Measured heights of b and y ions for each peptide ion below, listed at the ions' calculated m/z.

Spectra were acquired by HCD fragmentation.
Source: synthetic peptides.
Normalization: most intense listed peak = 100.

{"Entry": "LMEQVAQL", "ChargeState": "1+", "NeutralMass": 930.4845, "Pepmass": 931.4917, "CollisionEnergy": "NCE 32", "Mz": [245.132,331.198,374.174,502.233,601.301,672.339,800.397,818.408], "h": [54,10,40,76,21,15,13,100], "annotation": ["b2","y3","b3","b4","b5","b6","b7","y7"]}

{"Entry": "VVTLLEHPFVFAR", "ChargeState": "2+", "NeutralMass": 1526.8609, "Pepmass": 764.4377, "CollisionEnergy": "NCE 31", "Mz": [175.119,199.144,246.156,300.192,393.224,413.276,437.240,501.761,526.360,558.303,614.846,639.361,655.403,665.369,714.904,736.414,792.461,873.473,1002.516,1115.600,1135.651,1228.684,1282.719,1329.731], "h": [12,24,3,61,10,15,13,4,9,14,14,6,5,45,14,100,13,74,53,39,4,11,3,20], "annotation": ["y1","b2","y2","b3","y3","b4","y7(2+)","y8(2+)","b5","y9(2+)","y10(2+)","y5","b6","y11(2+)","y12(2+)","y6","b7","y7","y8","y9","b10","y10","b11","y11"]}

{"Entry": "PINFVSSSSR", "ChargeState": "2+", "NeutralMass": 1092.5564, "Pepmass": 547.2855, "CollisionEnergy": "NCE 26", "Mz": [175.119,211.144,325.187,349.183,436.215,472.255,523.247,571.324,622.315,658.356,769.384,883.427,996.511], "h": [2,27,20,2,6,12,34,7,29,1,25,100,13], "annotation": ["y1","b2","b3","y3","y4","b4","y5","b5","y6","b6","y7","y8","y9"]}

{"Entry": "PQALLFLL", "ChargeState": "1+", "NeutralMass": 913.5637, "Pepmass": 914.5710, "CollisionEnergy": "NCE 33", "Mz": [226.119,245.186,297.156,410.240,523.324,670.392], "h": [49,2,100,62,16,8], "annotation": ["b2","y2","b3","b4","b5","b6"]}

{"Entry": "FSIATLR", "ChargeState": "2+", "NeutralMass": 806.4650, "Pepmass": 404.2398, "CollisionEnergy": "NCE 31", "Mz": [175.119,235.108,287.190,288.203,389.251,460.288,520.277,573.372,660.404], "h": [32,22,2,7,27,100,2,89,91], "annotation": ["y1","b2","y5(2+)","y2","y3","y4","b5","y5","y6"]}

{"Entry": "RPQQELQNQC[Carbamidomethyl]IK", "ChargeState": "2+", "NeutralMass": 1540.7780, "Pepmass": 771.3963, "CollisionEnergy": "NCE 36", "Mz": [147.113,254.161,260.197,376.706,382.220,420.228,440.735,497.757,510.278,548.286,561.786,639.321,641.802,662.329,693.346,752.405,790.388,880.464,903.472,994.506,1032.514,1122.565,1282.596,1385.684,1395.680], "h": [38,22,28,10,10,38,13,24,15,7,34,63,13,12,2,67,4,100,5,57,2,42,23,2,8], "annotation": ["y1","b2","y2","b6(2+)","b3","y3","b7(2+)","b8(2+)","b4","y4","b9(2+)","b5","b10(2+)","y5","y11(2+)","b6","y6","b7","y7","b8","y8","b9","b10","y11","b11"]}

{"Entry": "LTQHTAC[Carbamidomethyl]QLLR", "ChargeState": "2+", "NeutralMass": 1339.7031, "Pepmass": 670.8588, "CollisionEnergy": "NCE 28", "Mz": [175.119,215.139,288.203,343.198,401.287,480.257,499.764,527.261,529.346,563.793,581.304,614.317,652.341,689.376,760.413,812.372,861.461,940.431,998.520,1053.515,1126.579,1166.599], "h": [22,8,9,6,6,24,77,3,8,34,21,59,11,30,61,3,100,4,72,6,16,7], "annotation": ["y1","b2","y2","b3","y3","b4","y8(2+)","b9(2+)","y4","y9(2+)","b5","y10(2+)","b6","y5","y6","b7","y7","b8","y8","b9","y9","b10"]}

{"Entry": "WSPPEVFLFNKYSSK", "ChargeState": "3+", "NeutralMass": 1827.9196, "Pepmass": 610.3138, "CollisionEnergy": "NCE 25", "Mz": [274.119,321.177,437.227,484.240,567.303,616.837,681.359,726.378,729.885,778.411,821.927,841.914,873.446,1133.599], "h": [16,1,1,2,2,2,2,2,19,100,17,3,3,1], "annotation": ["b2","y3","y7(2+)","y4","y9(2+)","y10(2+)","y11(2+)","y6","y12(2+)","y13(2+)","y14(2+)","b14(2+)","y7","y9"]}

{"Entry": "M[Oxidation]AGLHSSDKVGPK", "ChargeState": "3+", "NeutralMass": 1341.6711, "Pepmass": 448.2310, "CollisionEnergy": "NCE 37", "Mz": [147.113,200.631,219.080,244.166,264.679,276.101,301.187,365.708,389.185,400.255,409.224,477.754,528.350,534.296,562.807,598.325,643.377,730.409,817.441,954.500], "h": [23,2,11,44,2,6,100,5,20,44,12,45,27,1,10,9,24,38,73,7], "annotation": ["y1","y4(2+)","b2","y2","y5(2+)","b3","y3","y7(2+)","b4","y4","y8(2+)","y9(2+)","y5","y10(2+)","y11(2+)","y12(2+)","y6","y7","y8","y9"]}

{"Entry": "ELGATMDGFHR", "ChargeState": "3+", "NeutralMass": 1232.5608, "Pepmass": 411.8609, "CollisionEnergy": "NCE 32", "Mz": [156.593,175.119,243.134,258.638,312.178,316.151,381.671,432.195,459.246,467.714,496.224,516.268,631.295,762.335,863.383], "h": [2,24,3,9,18,8,15,16,6,2,6,64,100,35,13], "annotation": ["y2(2+)","y1","b2","y4(2+)","y2","y5(2+)","y6(2+)","y7(2+)","y3","y8(2+)","y9(2+)","y4","y5","y6","y7"]}

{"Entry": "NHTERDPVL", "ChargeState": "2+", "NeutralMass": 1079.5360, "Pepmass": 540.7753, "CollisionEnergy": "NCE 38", "Mz": [132.102,231.170,252.109,328.223,353.157,377.167,425.694,482.199,483.754,728.394,753.327,829.441,850.380,949.449], "h": [16,4,77,11,4,37,21,4,10,26,19,100,4,4], "annotation": ["y1","y2","b2","y3","b3","b6(2+)","b7(2+)","b4","y8(2+)","y6","b6","y7","b7","b8"]}

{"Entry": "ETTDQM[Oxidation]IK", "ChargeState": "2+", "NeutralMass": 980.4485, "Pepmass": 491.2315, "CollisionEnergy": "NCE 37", "Mz": [147.113,231.098,260.197,376.186,407.232,535.291,650.318,751.365], "h": [100,7,43,9,50,53,89,58], "annotation": ["y1","b2","y2","y6(2+)","y3","y4","y5","y6"]}